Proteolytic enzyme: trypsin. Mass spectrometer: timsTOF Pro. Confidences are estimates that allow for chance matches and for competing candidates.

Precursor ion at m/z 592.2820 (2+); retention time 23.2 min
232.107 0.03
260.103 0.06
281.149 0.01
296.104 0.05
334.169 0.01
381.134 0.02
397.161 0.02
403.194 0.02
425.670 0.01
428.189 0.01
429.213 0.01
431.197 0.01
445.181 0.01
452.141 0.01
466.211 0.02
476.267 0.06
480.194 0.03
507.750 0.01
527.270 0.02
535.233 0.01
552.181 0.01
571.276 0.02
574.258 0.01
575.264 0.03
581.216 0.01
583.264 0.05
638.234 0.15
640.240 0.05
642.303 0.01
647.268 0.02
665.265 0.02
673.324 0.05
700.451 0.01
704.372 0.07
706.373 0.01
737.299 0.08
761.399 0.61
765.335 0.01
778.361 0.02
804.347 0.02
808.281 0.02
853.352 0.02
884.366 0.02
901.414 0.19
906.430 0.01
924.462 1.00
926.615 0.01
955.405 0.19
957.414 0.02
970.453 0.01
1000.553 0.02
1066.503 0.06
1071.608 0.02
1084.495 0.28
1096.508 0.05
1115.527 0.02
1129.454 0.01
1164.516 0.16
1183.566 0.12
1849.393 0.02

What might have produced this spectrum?
* VC[Carbamidomethyl]YGIDDTLK | 99%

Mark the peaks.
232.11: a2
260.10: b2
476.27: y4
480.19: b4
574.26: y5-NH3
575.26: b5-H2O
704.37: y6
761.40: y7
924.46: y8
1066.50: y9-H2O
1084.50: y9
1183.57: prec

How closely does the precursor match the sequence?
With a calculated m/z of 592.2868, the error comes to -8.1 ppm.